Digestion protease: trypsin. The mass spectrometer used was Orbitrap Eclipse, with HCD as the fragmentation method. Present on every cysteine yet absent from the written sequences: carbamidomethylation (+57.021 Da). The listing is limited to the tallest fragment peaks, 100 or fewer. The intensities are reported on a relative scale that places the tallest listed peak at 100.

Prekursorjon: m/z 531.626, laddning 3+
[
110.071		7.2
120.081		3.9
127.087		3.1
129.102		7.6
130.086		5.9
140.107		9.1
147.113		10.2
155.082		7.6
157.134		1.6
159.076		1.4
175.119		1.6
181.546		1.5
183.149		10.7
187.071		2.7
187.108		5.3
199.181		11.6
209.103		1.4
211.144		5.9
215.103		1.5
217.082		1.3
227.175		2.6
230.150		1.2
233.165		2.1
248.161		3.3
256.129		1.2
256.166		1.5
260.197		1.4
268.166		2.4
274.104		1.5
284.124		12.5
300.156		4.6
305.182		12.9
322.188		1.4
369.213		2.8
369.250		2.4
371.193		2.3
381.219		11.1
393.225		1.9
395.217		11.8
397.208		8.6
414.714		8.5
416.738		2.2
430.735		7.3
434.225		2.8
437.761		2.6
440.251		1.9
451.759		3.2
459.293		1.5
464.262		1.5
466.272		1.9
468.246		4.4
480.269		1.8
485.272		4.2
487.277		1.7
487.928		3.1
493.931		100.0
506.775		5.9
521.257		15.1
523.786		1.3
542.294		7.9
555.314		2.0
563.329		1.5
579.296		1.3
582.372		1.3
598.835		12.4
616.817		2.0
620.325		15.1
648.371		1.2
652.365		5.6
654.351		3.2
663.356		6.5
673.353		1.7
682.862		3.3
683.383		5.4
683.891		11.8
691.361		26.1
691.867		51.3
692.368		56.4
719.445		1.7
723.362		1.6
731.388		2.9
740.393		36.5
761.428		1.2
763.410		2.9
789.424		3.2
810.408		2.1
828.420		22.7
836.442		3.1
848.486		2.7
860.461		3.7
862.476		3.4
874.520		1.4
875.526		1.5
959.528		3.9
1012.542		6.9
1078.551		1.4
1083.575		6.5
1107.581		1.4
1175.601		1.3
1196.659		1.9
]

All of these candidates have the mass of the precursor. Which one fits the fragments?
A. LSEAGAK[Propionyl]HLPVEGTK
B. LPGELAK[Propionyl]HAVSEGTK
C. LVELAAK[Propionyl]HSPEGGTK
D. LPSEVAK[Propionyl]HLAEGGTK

B, which is LPGELAK[Propionyl]HAVSEGTK. The counts of b and y ions that match are 6 for A, 24 for B, 5 for C and 7 for D.

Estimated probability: 90%
Annotated peaks: immonium H at 110.071, internal PG-CO at 127.087, y1-H2O at 129.102, y1-NH3 at 130.086, y1 at 147.113, internal PG at 155.082, internal GT at 159.076, a2 at 183.149, internal GE at 187.071, internal VS at 187.108, y4-NH3^2 at 209.103, b2 at 211.144, internal SE at 217.082, y2-H2O at 230.150, y2 at 248.161, internal AK[Propionyl] at 256.166, b3 at 268.166, internal SEG at 274.104, internal PGE at 284.124, internal GEL at 300.156, y3 at 305.182, internal K[Propionyl]H at 322.188, a4 at 369.213, internal LAK[Propionyl] at 369.250, internal GELA at 371.193, internal AK[Propionyl]H at 393.225, b4 at 397.208, y8^2 at 414.714, y4 at 434.225, b8^2 at 451.759, internal AK[Propionyl]HA at 464.262, internal PGELA at 468.246, b9^2 at 487.277, y14^3 at 493.931, y9^2 at 506.775, y5 at 521.257, y10^2 at 542.294, y11^2 at 598.835, y6 at 620.325, internal PGELAK[Propionyl] at 652.365, y12-H2O^2 at 654.351, y12^2 at 663.356, b13^2 at 673.353, y13-H2O^2 at 682.862, y7 at 691.361, y13^2 at 691.867, y13^2 isotope at 692.368, y14-H2O^2 at 731.388, y14^2 at 740.393, y8-H2O at 810.408, y8 at 828.420, y9 at 1012.542, y10 at 1083.575, y11 at 1196.659